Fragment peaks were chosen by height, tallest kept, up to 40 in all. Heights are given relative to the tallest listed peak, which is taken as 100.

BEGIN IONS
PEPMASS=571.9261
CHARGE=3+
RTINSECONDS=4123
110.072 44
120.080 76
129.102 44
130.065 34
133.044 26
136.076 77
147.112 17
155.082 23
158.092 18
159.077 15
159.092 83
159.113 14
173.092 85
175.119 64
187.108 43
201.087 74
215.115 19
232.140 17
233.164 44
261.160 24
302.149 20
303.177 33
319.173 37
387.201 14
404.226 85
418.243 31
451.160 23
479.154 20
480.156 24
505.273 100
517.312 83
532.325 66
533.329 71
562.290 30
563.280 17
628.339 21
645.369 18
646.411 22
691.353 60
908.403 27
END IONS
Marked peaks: 175.119 (y1) | 232.140 (y2) | 319.173 (y3) | 418.243 (y4) | 505.273 (y5) | 691.353 (y6) | 908.403 (y8) | 261.160 (b2) | 158.092 (y1-NH3) | 215.115 (y2-NH3) | 302.149 (y3-NH3) | 233.164 (a2) | 120.080 (imm F) | 133.044 (imm C(cam)) | 159.092 (imm W)
Putative peptide: LFASGDSGAGC[Carbamidomethyl]WSVSGR
P(correct): 99%
Molecular formula: C72H108N22O25S
Precursor mass error: -0.7 ppm
Share of listed intensity explained: 39%
Cleavages seen: 8 of 16
Termini: one end was not made by the enzyme
Residues whose order the peaks leave open: L1-F2, A3-A9, G10-C11

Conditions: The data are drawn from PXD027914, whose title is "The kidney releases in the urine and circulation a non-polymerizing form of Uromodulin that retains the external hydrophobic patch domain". The sample originates from Homo sapiens. Sample details: material: urine; method: Orbitrap Exploris 480, FAIMS 3 compensation voltages, 180 min gradient. enzyme=trypsin. Fragmentation = HCD.